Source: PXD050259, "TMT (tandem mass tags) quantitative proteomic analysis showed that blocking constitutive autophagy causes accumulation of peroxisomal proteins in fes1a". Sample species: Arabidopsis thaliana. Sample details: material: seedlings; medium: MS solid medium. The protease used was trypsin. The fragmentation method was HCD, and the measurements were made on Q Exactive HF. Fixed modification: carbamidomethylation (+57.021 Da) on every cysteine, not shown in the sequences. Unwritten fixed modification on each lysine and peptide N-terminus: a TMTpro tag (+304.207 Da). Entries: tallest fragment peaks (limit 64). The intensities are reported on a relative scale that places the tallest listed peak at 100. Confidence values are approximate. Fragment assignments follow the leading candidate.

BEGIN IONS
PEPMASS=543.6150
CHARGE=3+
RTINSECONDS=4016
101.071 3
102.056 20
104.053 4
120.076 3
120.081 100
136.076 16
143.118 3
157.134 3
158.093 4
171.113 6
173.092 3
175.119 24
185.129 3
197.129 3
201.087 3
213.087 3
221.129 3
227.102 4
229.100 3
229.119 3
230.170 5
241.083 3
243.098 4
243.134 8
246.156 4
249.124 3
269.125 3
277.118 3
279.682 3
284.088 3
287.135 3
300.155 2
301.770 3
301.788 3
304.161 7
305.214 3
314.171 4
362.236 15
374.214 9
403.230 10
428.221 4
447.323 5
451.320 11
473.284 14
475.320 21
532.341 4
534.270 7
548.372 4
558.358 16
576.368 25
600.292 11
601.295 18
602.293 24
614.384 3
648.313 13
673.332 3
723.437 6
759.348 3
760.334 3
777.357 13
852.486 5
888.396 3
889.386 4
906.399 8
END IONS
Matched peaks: 175.119 y1 +R, 304.161 y2 +E, 403.230 y3 +V, 534.270 y4 +M, 648.313 y5 +N, 777.357 y6 +E, 906.399 y7 +E, 362.236 b1 +G, 475.320 b2 +L, 576.368 b3 +T, 723.437 b4 +F, 852.486 b5 +E, 158.093 y1-NH3, 287.135 y2-NH3, 759.348 y6-H2O, 760.334 y6-NH3, 888.396 y7-H2O, 558.358 b3-H2O, 447.323 a2, 548.372 a3, 221.129 internal TF-CO, 229.119 internal VE, 249.124 internal TF, 277.118 internal FE, 102.056 immonium E, 104.053 immonium M, 120.081 immonium F, 305.214 intact tag
Top candidate: GLTFEENMVER [confident]
Modified residues: only the fixed ones
Mass error: +1.9 ppm
Matched intensity: 62%
Backbone bonds with an ion: 10 of 10
Measured neutral mass: 1627.823 Da
Residues the ladder does not order: none